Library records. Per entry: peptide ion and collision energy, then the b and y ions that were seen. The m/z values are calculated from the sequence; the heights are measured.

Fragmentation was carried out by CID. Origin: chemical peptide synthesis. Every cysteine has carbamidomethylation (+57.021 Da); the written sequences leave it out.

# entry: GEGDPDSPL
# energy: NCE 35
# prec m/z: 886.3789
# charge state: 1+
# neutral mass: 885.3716
mz;Rel. Int.;assignment
316.187;3.0;y3
359.120;3.0;b4
456.173;2.0;b5
528.266;35.0;y5
571.199;10.0;b6
643.293;2.0;y6
658.231;100.0;b7
700.315;3.0;y7
755.284;7.0;b8
$$$$

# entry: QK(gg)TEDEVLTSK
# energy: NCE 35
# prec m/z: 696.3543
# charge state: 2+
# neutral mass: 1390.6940
mz;Rel. Int.;assignment
234.145;22.0;y2
335.193;66.0;y3
371.204;7.0;b2
448.277;69.0;y4
472.251;4.0;b3
529.262;2.0;b8 2+
547.345;28.0;y5
601.294;2.0;b4
623.302;2.0;b10 2+
632.325;18.0;y10 2+
676.388;32.0;y6
716.321;4.0;b5
791.415;30.0;y7
845.364;3.0;b6
920.457;32.0;y8
944.432;2.0;b7
1021.505;100.0;y9
1057.516;4.0;b8
1158.564;5.0;b9
1245.596;3.0;b10
$$$$

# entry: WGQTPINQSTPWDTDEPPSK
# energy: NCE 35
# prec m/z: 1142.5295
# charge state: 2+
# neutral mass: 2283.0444
mz;Rel. Int.;assignment
331.198;2.0;y3
372.167;2.0;b3
428.250;45.0;y4
473.214;9.0;b4
557.293;19.0;y5
586.267;1.0;y10 2+
672.320;7.0;y6
680.307;1.0;y12 2+
683.351;6.0;b6
744.336;4.0;y13 2+
773.368;25.0;y7
797.394;6.0;b7
801.358;2.0;y14 2+
857.900;5.0;y15 2+
888.395;19.0;y8
906.426;26.0;y16 2+
925.453;7.0;b8
956.950;8.0;y17 2+
1012.485;7.0;b9
1020.979;6.0;y18 2+
1049.490;5.0;y19 2+
1074.474;5.0;y9
1113.532;27.0;b10
1171.527;100.0;y10
1210.585;2.0;b11
1272.574;25.0;y11
1359.606;29.0;y12
1396.664;5.0;b12
1487.665;8.0;y13
1511.691;20.0;b13
1601.708;19.0;y14
1612.739;3.0;b14
1714.792;2.0;y15
1727.766;20.0;b15
1811.845;39.0;y16
1856.809;30.0;b16
1912.892;3.0;y17
$$$$

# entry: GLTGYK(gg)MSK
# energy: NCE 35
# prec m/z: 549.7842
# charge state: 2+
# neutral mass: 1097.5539
mz;Rel. Int.;assignment
171.113;3.0;b2
234.145;4.0;y2
272.160;7.0;b3
304.165;1.0;y4 2+
329.182;1.0;b4
365.185;9.0;y3
385.697;2.0;y5 2+
414.208;2.0;y6 2+
433.215;1.0;b7 2+
464.731;100.0;y7 2+
492.245;18.0;b5
521.273;7.0;y8 2+
607.323;14.0;y4
734.383;6.0;b6
770.387;11.0;y5
827.408;29.0;y6
865.424;6.0;b7
928.456;19.0;y7
952.456;7.0;b8
$$$$

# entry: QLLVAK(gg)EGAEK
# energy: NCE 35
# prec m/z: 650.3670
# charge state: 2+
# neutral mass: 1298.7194
mz;Rel. Int.;assignment
242.150;10.0;b2
276.155;6.0;y2
347.193;5.0;y3
355.234;23.0;b3
388.201;2.0;y6 2+
404.214;21.0;y4
423.719;3.0;y7 2+
454.302;9.0;b4
473.254;16.0;y8 2+
512.793;2.0;b9 2+
525.340;10.0;b5
529.796;28.0;y9 2+
533.257;38.0;y5
577.314;8.0;b10 2+
586.338;20.0;y10 2+
767.477;6.0;b6
775.394;42.0;y6
846.432;100.0;y7
896.520;5.0;b7
945.500;39.0;y8
953.541;3.0;b8
1024.579;3.0;b9
1058.584;26.0;y9
1153.621;11.0;b10
1171.668;3.0;y10
$$$$

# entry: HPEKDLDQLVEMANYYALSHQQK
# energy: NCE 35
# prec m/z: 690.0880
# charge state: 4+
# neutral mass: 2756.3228
mz;Rel. Int.;assignment
235.119;7.0;b2
240.794;1.0;b6 3+
270.648;2.0;y4 2+
275.171;2.0;y2
304.145;2.0;b5 2+
314.164;2.0;y5 2+
321.823;2.0;b8 3+
359.517;1.0;b9 3+
360.687;4.0;b6 2+
370.706;3.0;y6 2+
392.540;1.0;b10 3+
403.230;4.0;y3
406.225;5.0;y7 2+
418.201;9.0;b7 2+
441.554;2.0;y11 3+
482.230;6.0;b8 2+
485.235;2.0;y12 3+
487.756;5.0;y8 2+
492.257;4.0;b4
502.913;3.0;b13 3+
528.249;2.0;y13 3+
538.772;12.0;b9 2+
540.289;10.0;y4
561.272;10.0;y14 3+
569.288;4.0;y9 2+
588.306;12.0;b10 2+
595.282;10.0;b15 3+
598.966;7.0;y15 3+
607.283;6.0;b5
626.309;15.0;y10 2+
627.321;19.0;y5
641.652;7.0;y16 3+
649.637;3.0;b16 3+
652.828;6.0;b11 2+
661.828;23.0;y11 2+
673.316;11.0;b17 3+
717.690;4.0;y18 3+
718.348;9.0;b12 2+
720.367;4.0;b6
727.348;21.0;y12 2+
740.405;12.0;y6
753.867;6.0;b13 2+
756.032;3.0;y19 3+
785.707;3.0;b20 3+
791.870;75.0;y13 2+
798.730;7.0;y20 3+
811.442;47.0;y7
828.393;6.0;b21 3+
835.394;8.0;b7
841.404;59.0;y14 2+
841.744;52.0;y21 3+
871.080;6.0;b22 3+
874.095;100.0;y22 3+
892.420;31.0;b15 2+
897.946;30.0;y15 2+
961.975;16.0;y16 2+
963.453;3.0;b8
973.951;5.0;b16 2+
974.505;12.0;y8
1009.470;7.0;b17 2+
1019.489;5.0;y17 2+
1066.012;2.0;b18 2+
1076.537;4.0;b9
1109.528;2.0;b19 2+
1133.544;6.0;y19 2+
1137.569;3.0;y9
1178.057;2.0;b20 2+
1197.592;2.0;y20 2+
1251.612;4.0;y10
$$$$

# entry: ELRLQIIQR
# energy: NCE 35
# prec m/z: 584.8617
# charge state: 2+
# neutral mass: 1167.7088
mz;Rel. Int.;assignment
175.119;3.0;y1
303.178;2.0;y2
399.235;5.0;b3
416.262;6.0;y3
433.777;1.0;b7 2+
463.798;3.0;y7 2+
512.319;3.0;b4
520.340;100.0;y8 2+
529.346;7.0;y4
640.378;5.0;b5
657.404;8.0;y5
753.462;7.0;b6
770.488;13.0;y6
866.546;10.0;b7
994.604;14.0;b8
$$$$

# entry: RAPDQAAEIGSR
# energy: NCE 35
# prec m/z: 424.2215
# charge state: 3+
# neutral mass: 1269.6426
mz;Rel. Int.;assignment
175.119;3.0;y1
216.632;3.0;y4 2+
262.151;7.0;y2
281.153;4.0;y5 2+
284.646;8.0;b5 2+
316.672;13.0;y6 2+
319.172;56.0;y3
320.164;36.0;b6 2+
352.190;4.0;y7 2+
355.683;46.0;b7 2+
416.220;4.0;y8 2+
432.257;30.0;y4
440.225;2.0;b4
476.746;100.0;b9 2+
505.257;19.0;b10 2+
548.773;4.0;b11 2+
561.299;31.0;y5
568.284;5.0;b5
632.336;14.0;y6
639.321;14.0;b6
703.373;4.0;y7
710.358;4.0;b7
839.401;10.0;b8
$$$$

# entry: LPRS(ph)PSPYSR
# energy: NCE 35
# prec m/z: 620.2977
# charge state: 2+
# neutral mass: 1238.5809
mz;Rel. Int.;assignment
262.151;4.0;y2
359.668;2.0;b6 2+
367.245;9.0;b3
408.194;2.0;b7 2+
425.214;1.0;y3
437.179;17.0;y7 2+
515.229;56.0;y8 2+
522.267;62.0;y4
533.242;3.0;b9 2+
534.244;15.0;b4
563.756;42.0;y9 2+
609.299;1.0;y5
706.352;100.0;y6
718.328;11.0;b6
873.350;18.0;y7
978.444;4.0;b8
1029.451;3.0;y8
1065.476;1.0;b9
$$$$

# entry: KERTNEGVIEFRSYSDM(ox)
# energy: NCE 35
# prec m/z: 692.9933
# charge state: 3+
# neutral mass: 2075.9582
mz;Rel. Int.;assignment
281.080;9.1;y2
368.112;10.6;y3
379.693;4.5;b6 2+
408.204;9.1;b7 2+
414.246;4.5;b3
457.738;56.1;b8 2+
461.192;1.5;y7 2+
514.280;43.9;b9 2+
515.294;6.1;b4
525.714;3.0;y8 2+
531.176;7.6;y4
578.801;48.5;b10 2+
582.255;15.1;y9 2+
618.208;15.1;y5
629.337;53.0;b5
631.790;6.1;y10 2+
652.336;22.7;b11 2+
660.300;71.2;y11 2+
730.386;30.3;b12 2+
758.379;7.6;b6
774.309;24.2;y6
815.401;9.1;b7
855.434;90.9;b14 2+
898.950;18.2;b15 2+
910.418;4.5;y15 2+
914.469;28.8;b8
921.377;37.9;y7
956.463;100.0;b16 2+
974.939;18.2;y16 2+
1027.553;9.1;b9
1050.420;34.8;y8
1156.596;3.0;b10
1163.504;21.2;y9
$$$$

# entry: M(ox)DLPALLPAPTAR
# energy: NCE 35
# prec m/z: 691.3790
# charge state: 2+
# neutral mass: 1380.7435
mz;Rel. Int.;assignment
263.070;11.0;b2
376.154;36.0;b3
419.761;3.0;y8 2+
444.257;8.0;y4
455.279;1.0;y9 2+
503.806;6.0;y10 2+
515.294;3.0;y5
544.244;6.0;b5
560.348;9.0;y11 2+
612.346;100.0;y6
617.861;6.0;y12 2+
657.328;28.0;b6
725.430;42.0;y7
770.412;62.0;b7
838.515;14.0;y8
867.464;2.0;b8
909.552;3.0;y9
938.502;8.0;b9
1006.604;92.0;y10
1119.688;2.0;y11
1207.639;1.0;b12
$$$$

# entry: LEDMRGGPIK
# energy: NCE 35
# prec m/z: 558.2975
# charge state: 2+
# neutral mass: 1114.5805
mz;Rel. Int.;assignment
243.134;11.0;b2
260.197;1.0;y2
357.250;5.0;y3
358.161;24.0;b3
379.721;100.0;y7 2+
414.271;9.0;y4
428.703;9.0;b8 2+
437.234;61.0;y8 2+
471.293;59.0;y5
485.245;5.0;b9 2+
489.201;4.0;b4
501.755;29.0;y9 2+
627.394;8.0;y6
645.302;10.0;b5
702.324;4.0;b6
758.434;30.0;y7
759.345;25.0;b7
856.398;16.0;b8
873.461;48.0;y8
969.482;99.0;b9
1002.504;6.0;y9
$$$$

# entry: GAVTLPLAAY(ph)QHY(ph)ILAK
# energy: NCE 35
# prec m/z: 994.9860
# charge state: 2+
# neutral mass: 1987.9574
mz;Rel. Int.;assignment
331.234;3.0;y3
442.266;6.0;b5
444.318;4.0;y4
539.319;5.0;b6
633.770;9.0;y9 2+
651.816;1.0;b12 2+
652.403;8.0;b7
669.288;9.0;y10 2+
687.348;11.0;y5
723.440;3.0;b8
773.331;4.0;b13 2+
774.357;84.0;y12 2+
794.477;11.0;b9
824.407;4.0;y6
829.873;7.0;b14 2+
830.899;21.0;y13 2+
881.422;73.0;y14 2+
886.415;3.0;b15 2+
921.933;26.0;b16 2+
930.957;37.0;y15 2+
952.465;22.0;y7
966.475;100.0;y16 2+
1165.565;8.0;b11
1195.495;26.0;y8
1266.532;23.0;y9
1302.624;7.0;b12
1337.569;18.0;y10
1450.653;7.0;y11
1545.654;2.0;b13
1547.706;56.0;y12
1658.738;5.0;b14
1660.790;3.0;y13
1771.822;2.0;b15
1842.859;4.0;b16
$$$$